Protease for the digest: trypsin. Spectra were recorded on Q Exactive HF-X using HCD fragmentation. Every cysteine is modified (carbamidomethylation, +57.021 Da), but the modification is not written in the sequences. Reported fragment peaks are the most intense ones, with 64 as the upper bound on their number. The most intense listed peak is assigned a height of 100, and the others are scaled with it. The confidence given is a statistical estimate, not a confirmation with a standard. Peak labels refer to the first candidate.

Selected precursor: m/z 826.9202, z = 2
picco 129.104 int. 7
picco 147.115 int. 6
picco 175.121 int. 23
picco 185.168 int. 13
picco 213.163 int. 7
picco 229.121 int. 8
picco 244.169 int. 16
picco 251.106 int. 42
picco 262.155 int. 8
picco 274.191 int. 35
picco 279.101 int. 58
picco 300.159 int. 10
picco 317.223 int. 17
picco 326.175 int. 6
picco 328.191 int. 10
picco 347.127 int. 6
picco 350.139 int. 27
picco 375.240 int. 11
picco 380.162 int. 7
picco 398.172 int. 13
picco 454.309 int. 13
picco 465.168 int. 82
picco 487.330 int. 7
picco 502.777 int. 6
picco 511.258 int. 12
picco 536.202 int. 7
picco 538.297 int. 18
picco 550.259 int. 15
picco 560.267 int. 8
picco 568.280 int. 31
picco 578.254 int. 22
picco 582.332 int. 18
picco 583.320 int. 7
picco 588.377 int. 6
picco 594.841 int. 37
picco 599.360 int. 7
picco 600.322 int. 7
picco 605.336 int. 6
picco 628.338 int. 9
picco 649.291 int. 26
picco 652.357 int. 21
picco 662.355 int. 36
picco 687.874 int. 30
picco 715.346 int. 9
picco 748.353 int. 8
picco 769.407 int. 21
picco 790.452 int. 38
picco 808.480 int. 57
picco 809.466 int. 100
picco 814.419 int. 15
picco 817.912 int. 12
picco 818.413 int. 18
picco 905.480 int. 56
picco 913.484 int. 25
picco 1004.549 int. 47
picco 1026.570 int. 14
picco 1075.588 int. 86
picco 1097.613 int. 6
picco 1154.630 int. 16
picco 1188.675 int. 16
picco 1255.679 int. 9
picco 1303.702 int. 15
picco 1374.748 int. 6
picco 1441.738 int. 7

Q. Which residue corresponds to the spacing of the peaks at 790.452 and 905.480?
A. Gap of 115.028 observed, consistent with residue mass 115.027 for aspartate (D).

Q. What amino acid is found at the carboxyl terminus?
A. Residue: arginine (R).

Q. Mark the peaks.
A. 175.121 (y1); 262.155 (y2); 375.240 (y3); 605.336 (y5); 662.355 (y6); 790.452 (y7); 905.480 (y8); 1004.549 (y9); 502.777 (y9(2+)); 1075.588 (y10); 538.297 (y10(2+)); 1188.675 (y11); 594.841 (y11(2+)); 1303.702 (y12); 652.357 (y12(2+)); 1374.748 (y13); 687.874 (y13(2+)); 769.407 (y14(2+)); 279.101 (b2); 350.139 (b3); 465.168 (b4); 578.254 (b5); 649.291 (b6); 251.106 (a2); 550.259 (a5); 817.912 (parent-H2O(2+)); 818.413 (parent-NH3(2+)); 229.121 (int. DI); 300.159 (int. ADI)

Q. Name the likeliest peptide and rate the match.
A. DYADIAVDKGTEISR
Confidence: almost certain, 99%